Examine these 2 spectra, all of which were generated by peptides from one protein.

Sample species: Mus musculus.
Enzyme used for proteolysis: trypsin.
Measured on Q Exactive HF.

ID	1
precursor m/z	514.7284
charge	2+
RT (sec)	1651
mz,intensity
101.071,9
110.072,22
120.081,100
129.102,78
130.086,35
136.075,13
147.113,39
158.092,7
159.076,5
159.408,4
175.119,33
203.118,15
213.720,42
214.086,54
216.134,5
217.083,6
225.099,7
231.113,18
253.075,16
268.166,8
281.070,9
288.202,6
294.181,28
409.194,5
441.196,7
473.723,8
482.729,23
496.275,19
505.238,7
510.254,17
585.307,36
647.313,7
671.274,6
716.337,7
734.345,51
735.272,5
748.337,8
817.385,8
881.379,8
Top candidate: FM(ox)SHSEFK
How sure: 99%
Interpreted peaks: 110.072 (imm H), 120.081 (imm F), 129.102 (y1-H2O), 130.086 (y1-NH3), 147.113 (y1), 217.083 (internal SE), 225.099 (internal SH), 231.113 (b2-CH4SO), 294.181 (y2), 409.194 (y7-CH4SO^2), 441.196 (y7^2), 482.729 (precursor-CH4SO^2), 510.254 (y4), 647.313 (y5), 671.274 (b6-CH4SO), 716.337 (y6-H2O), 734.345 (y6), 735.272 (b6), 817.385 (y7-CH4SO), 881.379 (y7)

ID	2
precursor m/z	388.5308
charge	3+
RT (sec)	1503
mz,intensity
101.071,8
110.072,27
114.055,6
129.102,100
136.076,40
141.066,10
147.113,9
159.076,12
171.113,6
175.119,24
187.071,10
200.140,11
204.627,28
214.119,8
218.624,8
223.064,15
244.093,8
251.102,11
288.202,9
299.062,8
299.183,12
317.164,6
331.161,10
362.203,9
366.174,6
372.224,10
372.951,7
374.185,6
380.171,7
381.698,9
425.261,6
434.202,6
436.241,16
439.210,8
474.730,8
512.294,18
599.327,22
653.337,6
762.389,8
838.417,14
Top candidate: SKADYSSHLR
How sure: 99%
Interpreted peaks: 110.072 (imm H), 136.076 (imm Y), 175.119 (y1), 288.202 (y2), 381.698 (y6^2), 425.261 (y3), 439.210 (y7^2), 474.730 (y8^2), 512.294 (y4), 599.327 (y5), 762.389 (y6)

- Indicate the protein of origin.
  Stalled ribosome sensor GCN1 (Gcn1, E9PVA8).